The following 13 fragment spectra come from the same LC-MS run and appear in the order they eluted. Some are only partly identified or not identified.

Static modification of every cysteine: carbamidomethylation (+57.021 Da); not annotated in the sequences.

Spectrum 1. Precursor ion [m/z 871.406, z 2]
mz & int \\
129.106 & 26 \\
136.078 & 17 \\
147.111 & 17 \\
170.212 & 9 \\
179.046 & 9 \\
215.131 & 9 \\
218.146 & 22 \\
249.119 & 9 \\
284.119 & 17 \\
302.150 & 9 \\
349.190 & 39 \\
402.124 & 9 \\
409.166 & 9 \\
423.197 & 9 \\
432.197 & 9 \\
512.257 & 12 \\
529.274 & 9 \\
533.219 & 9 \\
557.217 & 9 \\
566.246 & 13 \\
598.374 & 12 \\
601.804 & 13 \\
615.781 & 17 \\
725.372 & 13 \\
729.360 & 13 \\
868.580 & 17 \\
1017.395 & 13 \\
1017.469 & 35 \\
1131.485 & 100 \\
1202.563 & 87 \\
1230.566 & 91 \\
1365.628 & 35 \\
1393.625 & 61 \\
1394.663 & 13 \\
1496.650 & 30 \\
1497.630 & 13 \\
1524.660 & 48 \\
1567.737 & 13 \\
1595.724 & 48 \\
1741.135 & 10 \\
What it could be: {"(+42.01)-STAEATREENVYMAK": "very likely"}
Formula: C72H116N20O28S; Matched intensity: 67%
Peak identities: 136.08: immonium Y, 147.11: y1, 218.15: y2, 284.12: b3-H2O, 349.19: y3, 512.26: y4, 566.25: b10²⁺, 615.78: b11²⁺, 725.37: y6, 1131.49: b10, 1202.56: a11, 1230.57: b11, 1365.63: a12, 1393.63: b12, 1524.66: b13, 1595.72: b14

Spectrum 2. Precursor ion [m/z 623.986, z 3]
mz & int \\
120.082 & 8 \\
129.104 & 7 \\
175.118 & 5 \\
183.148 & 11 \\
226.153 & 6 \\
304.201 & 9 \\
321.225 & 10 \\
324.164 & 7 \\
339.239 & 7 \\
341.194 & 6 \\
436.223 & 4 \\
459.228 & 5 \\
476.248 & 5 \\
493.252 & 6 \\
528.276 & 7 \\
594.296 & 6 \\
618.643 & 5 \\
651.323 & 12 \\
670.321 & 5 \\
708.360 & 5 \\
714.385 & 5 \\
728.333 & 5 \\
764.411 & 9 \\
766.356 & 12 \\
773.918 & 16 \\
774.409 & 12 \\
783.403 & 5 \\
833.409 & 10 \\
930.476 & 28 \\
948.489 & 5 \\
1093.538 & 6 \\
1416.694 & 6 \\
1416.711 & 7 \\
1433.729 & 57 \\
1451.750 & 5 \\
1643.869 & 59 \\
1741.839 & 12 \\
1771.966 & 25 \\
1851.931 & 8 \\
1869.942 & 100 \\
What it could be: {"KPLPSRYPS(+79.97)LGTGGGFR": "toss-up", "KPLPS(+79.97)RYPSLGTGGGFR": "toss-up"}
The doubt is over which residue is modified.
Peak identities for the first candidate: 120.08: immonium F, 175.12: y1, 226.15: b2, 321.23: b3-H2O, 339.24: b3, 341.19: internal-PSR, 436.22: y4, 493.25: y5, 594.30: y6, 651.32: y7, 764.41: y8, 766.36: y14²⁺, 773.92: y15-H3PO4²⁺, 930.48: y10-H3PO4, 1093.54: y11-H3PO4, 1416.71: b13-H2O, 1433.73: y14-H3PO4, 1643.87: y16-H3PO4, 1741.84: y16, 1869.94: prec

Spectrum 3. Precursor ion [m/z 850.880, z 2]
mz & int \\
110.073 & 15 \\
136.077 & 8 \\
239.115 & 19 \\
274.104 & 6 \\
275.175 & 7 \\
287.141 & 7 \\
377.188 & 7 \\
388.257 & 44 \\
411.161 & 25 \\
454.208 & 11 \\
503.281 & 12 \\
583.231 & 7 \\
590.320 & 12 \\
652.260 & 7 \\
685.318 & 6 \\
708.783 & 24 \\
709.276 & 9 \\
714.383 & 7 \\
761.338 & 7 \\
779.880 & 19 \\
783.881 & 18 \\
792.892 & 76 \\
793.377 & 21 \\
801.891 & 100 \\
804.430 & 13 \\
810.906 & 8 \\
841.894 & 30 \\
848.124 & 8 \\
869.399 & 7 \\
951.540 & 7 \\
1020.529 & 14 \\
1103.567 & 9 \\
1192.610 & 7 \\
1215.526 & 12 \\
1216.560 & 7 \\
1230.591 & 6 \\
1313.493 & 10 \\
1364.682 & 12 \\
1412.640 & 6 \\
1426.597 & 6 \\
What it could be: {"HTGDATS(+79.97)FTISDLGAK": "toss-up", "HTGDATSFT(+79.97)ISDLGAK": "long shot", "HTGDAT(+79.97)SFTISDLGAK": "long shot"}
The doubt is over which residue is modified.
Peak identities for the first candidate: 110.07: immonium H, 239.12: b2, 274.10: internal-TGD, 275.18: y3, 388.26: y4, 411.16: b4, 503.28: y5, 590.32: y6, 652.26: b7-H3PO4, 801.89: prec-H3PO4²⁺, 1020.53: y10-H3PO4, 1192.61: y12-H3PO4, 1215.53: b12-H3PO4, 1313.49: b12, 1364.68: y14-H3PO4, 1426.60: b13

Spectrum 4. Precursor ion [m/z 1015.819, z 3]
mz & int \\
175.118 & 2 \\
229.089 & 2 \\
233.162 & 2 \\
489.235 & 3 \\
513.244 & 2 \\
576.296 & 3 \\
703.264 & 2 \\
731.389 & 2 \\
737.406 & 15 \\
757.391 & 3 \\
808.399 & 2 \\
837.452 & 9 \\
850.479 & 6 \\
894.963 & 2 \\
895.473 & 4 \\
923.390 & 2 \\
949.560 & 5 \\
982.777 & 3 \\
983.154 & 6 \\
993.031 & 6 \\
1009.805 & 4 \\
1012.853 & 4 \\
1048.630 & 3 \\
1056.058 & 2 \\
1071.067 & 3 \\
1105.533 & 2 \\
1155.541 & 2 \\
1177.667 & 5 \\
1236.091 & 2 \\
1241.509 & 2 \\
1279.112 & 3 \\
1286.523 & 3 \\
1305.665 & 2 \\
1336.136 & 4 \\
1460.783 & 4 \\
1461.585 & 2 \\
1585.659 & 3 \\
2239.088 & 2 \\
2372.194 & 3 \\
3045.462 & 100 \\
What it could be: {"IFNNSSGSSS(+79.97)PVDGRPADEVVLPNTLHR": "likely", "IFNNSSGSS(+79.97)SPVDGRPADEVVLPNTLHR": "long shot"}
The doubt is over which residue is modified.
Peak identities for the first candidate: 175.12: y1, 233.16: a2, 737.41: y6, 837.45: y15²⁺, 850.48: y7, 894.96: y16²⁺, 949.56: y8, 983.15: prec-H3PO4³⁺, 993.03: y18²⁺, 1009.81: prec-H2O³⁺, 1048.63: y9, 1071.07: y20-H3PO4²⁺, 1177.67: y10, 1279.11: y24²⁺, 1336.14: y25²⁺, 1460.78: y13, 1585.66: b15, 2239.09: y20, 2372.19: y23-H3PO4

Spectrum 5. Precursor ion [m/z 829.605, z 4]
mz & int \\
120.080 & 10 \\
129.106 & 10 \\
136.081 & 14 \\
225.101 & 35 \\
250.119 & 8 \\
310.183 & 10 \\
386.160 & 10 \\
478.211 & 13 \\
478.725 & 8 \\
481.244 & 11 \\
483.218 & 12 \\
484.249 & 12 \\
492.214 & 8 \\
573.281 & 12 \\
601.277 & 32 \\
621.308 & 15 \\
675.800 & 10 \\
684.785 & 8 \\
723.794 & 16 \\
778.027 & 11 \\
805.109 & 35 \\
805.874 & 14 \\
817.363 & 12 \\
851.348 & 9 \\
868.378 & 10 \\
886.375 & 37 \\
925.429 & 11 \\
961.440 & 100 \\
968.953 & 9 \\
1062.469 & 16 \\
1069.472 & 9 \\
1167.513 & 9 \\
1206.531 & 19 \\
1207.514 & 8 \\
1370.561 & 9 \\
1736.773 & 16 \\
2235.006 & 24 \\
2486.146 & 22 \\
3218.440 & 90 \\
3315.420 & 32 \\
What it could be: {"SHYGGVSES(+79.97)PPSNSIGYFYGSTPENHSSYK": "very likely"}
Formula: C143H200N37O53P; Matched intensity: 67%
Peak identities: 120.08: immonium F, 225.10: b2, 310.18: y2, 478.21: internal-PENH, 481.24: internal-IGYF, 484.25: y4, 492.21: b10-H3PO4²⁺, 573.28: a6, 601.28: b6, 621.31: y5, 684.79: b14-H3PO4²⁺, 778.03: y21³⁺, 805.11: prec-H3PO4⁴⁺, 817.36: b8, 886.38: b9-H3PO4, 925.43: y16²⁺, 961.44: y8, 968.95: y17²⁺, 1062.47: y9, 1069.47: y19²⁺, 1167.51: b12-H3PO4, 1206.53: y11, 1736.77: y15, 2235.01: y20, 3315.42: prec

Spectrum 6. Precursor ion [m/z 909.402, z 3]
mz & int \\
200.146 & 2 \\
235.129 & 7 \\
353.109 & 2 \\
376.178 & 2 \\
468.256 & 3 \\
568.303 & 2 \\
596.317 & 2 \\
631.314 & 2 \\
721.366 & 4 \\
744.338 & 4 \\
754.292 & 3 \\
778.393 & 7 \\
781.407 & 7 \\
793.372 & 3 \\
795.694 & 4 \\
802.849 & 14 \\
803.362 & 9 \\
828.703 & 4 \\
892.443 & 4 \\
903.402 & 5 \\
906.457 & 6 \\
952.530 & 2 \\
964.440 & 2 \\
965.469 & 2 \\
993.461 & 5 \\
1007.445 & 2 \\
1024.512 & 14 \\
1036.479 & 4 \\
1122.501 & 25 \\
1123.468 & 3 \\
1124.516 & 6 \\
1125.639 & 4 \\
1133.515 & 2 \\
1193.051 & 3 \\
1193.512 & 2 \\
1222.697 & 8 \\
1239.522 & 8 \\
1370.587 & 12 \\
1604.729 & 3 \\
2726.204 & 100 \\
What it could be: {"SGVPFS(+79.97)PVRDPHMDMTNGPATNYR": "very likely"}
Formula: C113H173N34O39PS2; Matched intensity: 72%
Peak identities: 468.26: internal-PVRD, 721.37: y6, 744.34: b13²⁺, 778.39: y7, 802.85: y14²⁺, 892.44: y8, 903.40: prec-H2O³⁺, 993.46: y9, 1024.51: b10-H3PO4, 1036.48: y18²⁺, 1122.50: b10, 1124.52: y10, 1193.05: y21-H3PO4²⁺, 1193.51: y20²⁺, 1239.52: y11, 1370.59: y12, 2726.20: prec

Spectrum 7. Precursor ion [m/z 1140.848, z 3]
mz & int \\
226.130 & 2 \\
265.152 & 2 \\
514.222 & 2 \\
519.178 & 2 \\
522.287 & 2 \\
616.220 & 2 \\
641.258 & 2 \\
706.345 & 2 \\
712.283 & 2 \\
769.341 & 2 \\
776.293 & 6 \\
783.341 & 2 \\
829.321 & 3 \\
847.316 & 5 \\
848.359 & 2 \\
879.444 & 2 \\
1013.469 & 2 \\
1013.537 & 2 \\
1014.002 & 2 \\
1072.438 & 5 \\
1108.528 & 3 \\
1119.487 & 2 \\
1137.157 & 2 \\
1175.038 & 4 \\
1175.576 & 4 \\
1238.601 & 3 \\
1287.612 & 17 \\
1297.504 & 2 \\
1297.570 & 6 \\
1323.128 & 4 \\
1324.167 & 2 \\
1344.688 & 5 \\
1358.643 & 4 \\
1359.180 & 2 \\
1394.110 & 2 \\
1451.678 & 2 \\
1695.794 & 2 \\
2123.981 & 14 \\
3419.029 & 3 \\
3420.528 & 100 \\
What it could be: {"AM(+15.99)DGQDAAAPQPGAPPPHPSS(+79.97)PLTQQAMELEGK": "likely", "AM(+15.99)DGQDAAAPQPGAPPPHPS(+79.97)SPLTQQAMELEGK": "long shot"}
The doubt is over which residue is modified.
Peak identities for the first candidate: 706.35: y6, 776.29: b8, 829.32: b9-H2O, 847.32: b9, 1072.44: b11, 1175.04: y22²⁺, 1238.60: y24-H3PO4²⁺, 1287.61: y24²⁺, 1297.57: b14, 1323.13: y25²⁺, 1344.69: y12, 1358.64: y26²⁺, 1451.68: y28²⁺, 1695.79: y15, 2123.98: y19, 3420.53: prec

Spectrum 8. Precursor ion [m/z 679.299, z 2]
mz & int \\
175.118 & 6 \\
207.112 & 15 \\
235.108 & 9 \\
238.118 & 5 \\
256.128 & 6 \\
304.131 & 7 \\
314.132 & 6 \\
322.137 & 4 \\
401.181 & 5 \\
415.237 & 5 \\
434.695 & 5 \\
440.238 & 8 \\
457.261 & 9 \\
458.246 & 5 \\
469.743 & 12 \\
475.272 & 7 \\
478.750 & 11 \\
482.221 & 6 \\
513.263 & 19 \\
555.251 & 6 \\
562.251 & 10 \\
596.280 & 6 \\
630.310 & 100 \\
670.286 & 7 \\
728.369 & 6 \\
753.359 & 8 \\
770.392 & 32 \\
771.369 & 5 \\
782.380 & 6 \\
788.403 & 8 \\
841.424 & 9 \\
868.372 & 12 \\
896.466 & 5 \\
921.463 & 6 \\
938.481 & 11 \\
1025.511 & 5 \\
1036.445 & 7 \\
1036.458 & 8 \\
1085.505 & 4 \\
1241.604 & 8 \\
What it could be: {"SFSPAPT(+79.97)DSGRR": "very likely", "SFSPAPTDS(+79.97)GRR": "long shot"}
The doubt is over which residue is modified.
Formula: C53H85N18O22P; Matched intensity: 74%
Peak identities for the first candidate: 175.12: y1, 207.11: a2, 235.11: b2, 238.12: internal-SPA-H2O, 256.13: internal-SPA, 304.13: b3-H2O, 322.14: b3, 401.18: b4-H2O, 434.70: y7²⁺, 457.26: y4-H2O, 458.25: y4-NH3, 469.74: y9-H3PO4²⁺, 475.27: y4, 513.26: y10-H3PO4²⁺, 562.25: y10²⁺, 630.31: prec-H3PO4²⁺, 670.29: prec-H2O²⁺, 770.39: y7-H3PO4, 841.42: y8-H3PO4, 868.37: y7, 938.48: y9-H3PO4, 1025.51: y10-H3PO4, 1036.46: y9, 1085.51: b11-H3PO4

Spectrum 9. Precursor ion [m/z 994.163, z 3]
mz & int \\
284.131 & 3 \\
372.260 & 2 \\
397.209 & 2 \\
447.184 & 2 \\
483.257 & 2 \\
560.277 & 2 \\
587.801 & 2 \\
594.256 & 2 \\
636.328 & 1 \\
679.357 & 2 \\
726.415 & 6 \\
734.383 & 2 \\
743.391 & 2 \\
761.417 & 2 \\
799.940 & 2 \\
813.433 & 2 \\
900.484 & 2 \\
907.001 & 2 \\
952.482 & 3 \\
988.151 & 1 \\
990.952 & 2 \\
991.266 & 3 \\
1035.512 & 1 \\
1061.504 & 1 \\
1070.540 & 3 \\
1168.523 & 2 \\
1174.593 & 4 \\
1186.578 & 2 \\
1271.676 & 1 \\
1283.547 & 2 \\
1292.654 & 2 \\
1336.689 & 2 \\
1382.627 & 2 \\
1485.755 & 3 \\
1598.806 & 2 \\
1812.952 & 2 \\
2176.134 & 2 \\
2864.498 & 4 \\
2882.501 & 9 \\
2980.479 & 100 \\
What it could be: {"LPADYFPDRVPITIVDTS(+79.97)SSPEQKPK": "likely", "LPADYFPDRVPITIVDT(+79.97)SSSPEQKPK": "long shot"}
The doubt is over which residue is modified.
Peak identities for the first candidate: 372.26: y3, 397.21: b4, 483.26: internal-PEQK, 560.28: b5, 587.80: b10²⁺, 594.26: internal-PADYF, 636.33: b11²⁺, 726.42: y6, 734.38: b13-H2O²⁺, 743.39: b13²⁺, 799.94: b14²⁺, 813.43: y7, 900.48: y8, 988.15: prec-H2O³⁺, 1035.51: b19-H3PO4²⁺, 1070.54: y10-H3PO4, 1168.52: y10, 1174.59: b10, 1283.55: y11, 1292.65: y22²⁺, 1336.69: y24-H3PO4²⁺, 1382.63: y12, 1485.76: b13, 1812.95: b16, 2176.13: y20-H3PO4, 2980.48: prec

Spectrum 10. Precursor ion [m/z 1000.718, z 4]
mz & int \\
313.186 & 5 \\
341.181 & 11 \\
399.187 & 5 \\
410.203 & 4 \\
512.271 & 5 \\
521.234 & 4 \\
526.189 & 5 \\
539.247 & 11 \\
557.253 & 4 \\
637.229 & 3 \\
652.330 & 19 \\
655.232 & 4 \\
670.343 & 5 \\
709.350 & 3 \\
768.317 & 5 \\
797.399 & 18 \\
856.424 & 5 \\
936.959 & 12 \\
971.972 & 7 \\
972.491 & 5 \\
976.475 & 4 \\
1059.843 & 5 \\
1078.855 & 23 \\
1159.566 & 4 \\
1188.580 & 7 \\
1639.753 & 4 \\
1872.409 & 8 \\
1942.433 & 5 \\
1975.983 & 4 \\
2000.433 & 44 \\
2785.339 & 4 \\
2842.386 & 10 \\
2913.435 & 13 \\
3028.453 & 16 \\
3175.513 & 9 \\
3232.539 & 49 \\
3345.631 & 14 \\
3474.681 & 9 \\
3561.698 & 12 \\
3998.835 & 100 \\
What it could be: {"ASS(+79.97)LSELGFDAGGASSGFFRPVADGCPATPTSSAVPHRR": "toss-up", "AS(+79.97)SLSELGFDAGGASSGFFRPVADGCPATPTSSAVPHRR": "long shot", "ASSLS(+79.97)ELGFDAGGASSGFFRPVADGCPATPTSSAVPHRR": "long shot"}
The doubt is over which residue is modified.
Peak identities for the first candidate: 341.18: b4-H3PO4, 526.19: b5, 557.25: b6-H3PO4, 637.23: b6-H2O, 655.23: b6, 670.34: b7-H3PO4, 768.32: b7, 797.40: y15²⁺, 1872.41: y37-H3PO4²⁺, 1975.98: y19, 2000.43: prec²⁺, 2785.34: y27, 2842.39: y28, 2913.44: y29, 3028.45: y30, 3175.51: y31, 3232.54: y32, 3345.63: y33, 3474.68: y34, 3561.70: y35

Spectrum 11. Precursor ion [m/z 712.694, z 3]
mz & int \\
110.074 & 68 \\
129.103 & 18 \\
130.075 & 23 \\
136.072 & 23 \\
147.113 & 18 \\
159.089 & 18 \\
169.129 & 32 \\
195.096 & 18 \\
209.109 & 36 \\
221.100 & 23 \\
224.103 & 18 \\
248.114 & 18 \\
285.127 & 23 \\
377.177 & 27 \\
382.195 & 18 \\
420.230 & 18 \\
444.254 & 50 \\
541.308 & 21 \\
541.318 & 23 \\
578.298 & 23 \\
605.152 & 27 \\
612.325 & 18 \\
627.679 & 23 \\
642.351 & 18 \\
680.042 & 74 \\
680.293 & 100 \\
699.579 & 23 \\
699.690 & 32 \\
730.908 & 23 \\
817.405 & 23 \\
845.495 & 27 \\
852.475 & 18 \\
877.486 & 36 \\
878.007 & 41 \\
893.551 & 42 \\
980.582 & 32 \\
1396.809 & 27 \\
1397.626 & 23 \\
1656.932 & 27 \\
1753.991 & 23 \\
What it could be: {"ASGS(+79.97)PPVPVM(+15.99)HSPPRPVTVK": "likely", "AS(+79.97)GSPPVPVM(+15.99)HSPPRPVTVK": "long shot"}
The doubt is over which residue is modified.
Peak identities for the first candidate: 110.07: immonium H, 129.10: y1-H2O, 147.11: y1, 578.30: b7-H3PO4, 680.04: prec-H3PO4³⁺, 730.91: y13²⁺, 845.50: y16-CH4SO²⁺, 877.49: y16²⁺, 893.55: y8, 980.58: y9, 1396.81: y13-CH4SO, 1656.93: y15, 1753.99: y16

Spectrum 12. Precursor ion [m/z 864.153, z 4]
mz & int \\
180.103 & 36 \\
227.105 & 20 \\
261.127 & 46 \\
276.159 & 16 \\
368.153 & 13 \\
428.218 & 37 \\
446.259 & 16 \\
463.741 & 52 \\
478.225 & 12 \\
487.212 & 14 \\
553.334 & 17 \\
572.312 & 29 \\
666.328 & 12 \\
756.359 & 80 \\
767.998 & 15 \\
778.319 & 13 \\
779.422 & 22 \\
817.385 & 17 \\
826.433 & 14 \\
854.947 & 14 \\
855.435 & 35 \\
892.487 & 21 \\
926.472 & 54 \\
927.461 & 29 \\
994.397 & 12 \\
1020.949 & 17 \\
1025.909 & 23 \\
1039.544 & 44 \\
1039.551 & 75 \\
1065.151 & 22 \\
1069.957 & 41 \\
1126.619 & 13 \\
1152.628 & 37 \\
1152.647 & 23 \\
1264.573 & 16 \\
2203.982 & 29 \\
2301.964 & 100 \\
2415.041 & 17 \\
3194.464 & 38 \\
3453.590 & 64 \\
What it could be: {"LM(+15.99)PEPTAVALLYAQQQQQLM(+15.99)HDNMGS(+79.97)GIEK": "very likely"}
Formula: C144H234N39O51PS3; Matched intensity: 66%
Peak identities: 227.11: internal-PE, 261.13: b2, 276.16: y2, 446.26: y4, 553.33: internal-PTAVAL, 572.31: y6-H3PO4, 756.36: b7, 768.00: y19³⁺, 778.32: y13²⁺, 817.39: y8-H3PO4, 855.44: b8, 926.47: b9, 1020.95: y18-H3PO4²⁺, 1025.91: y17-NH3²⁺, 1039.55: b10, 1065.15: y28³⁺, 1069.96: y18²⁺, 1152.63: b11, 1264.57: y21²⁺, 2203.98: y19-H3PO4, 2301.96: y19, 2415.04: y20, 3453.59: prec

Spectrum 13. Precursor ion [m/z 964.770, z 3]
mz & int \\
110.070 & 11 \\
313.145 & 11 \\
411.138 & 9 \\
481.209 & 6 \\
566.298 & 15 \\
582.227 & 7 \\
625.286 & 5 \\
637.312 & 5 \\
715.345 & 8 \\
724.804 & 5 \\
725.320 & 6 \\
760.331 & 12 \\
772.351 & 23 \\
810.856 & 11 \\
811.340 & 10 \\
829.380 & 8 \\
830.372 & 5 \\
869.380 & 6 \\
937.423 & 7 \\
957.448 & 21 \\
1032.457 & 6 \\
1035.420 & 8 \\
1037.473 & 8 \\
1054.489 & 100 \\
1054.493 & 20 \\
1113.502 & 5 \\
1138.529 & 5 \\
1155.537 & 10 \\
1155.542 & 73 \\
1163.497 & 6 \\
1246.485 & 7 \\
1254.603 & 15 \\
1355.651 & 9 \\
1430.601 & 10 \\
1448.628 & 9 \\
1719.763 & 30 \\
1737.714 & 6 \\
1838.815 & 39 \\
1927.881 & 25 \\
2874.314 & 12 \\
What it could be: {"ATGT(+79.97)PGVGAQDGATTTATVTPGAGGPGNGQDK": "likely", "AT(+79.97)GTPGVGAQDGATTTATVTPGAGGPGNGQDK": "long shot"}
The doubt is over which residue is modified.
Peak identities for the first candidate: 313.15: b4-H3PO4, 566.30: b7-H3PO4, 715.35: y7, 772.35: y8, 829.38: y9, 937.42: b11-H3PO4, 957.45: y11, 1035.42: b11, 1037.47: y12-NH3, 1054.49: y12, 1138.53: y13-NH3, 1155.54: y13, 1155.54: y26-H2O²⁺, 1254.60: y14, 1355.65: y15, 1448.63: b16-H2O, 1719.76: b19-H2O, 1838.82: b20

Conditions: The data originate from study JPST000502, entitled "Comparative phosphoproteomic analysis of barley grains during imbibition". Sample details: organism: Hordeum vulgare; strain: Golden Promise; material: embryo; extract: phosphopeptide enrichment (HAMMOC, titania). Cleaved with trypsin. For these measurements the instrument was TripleTOF 5600.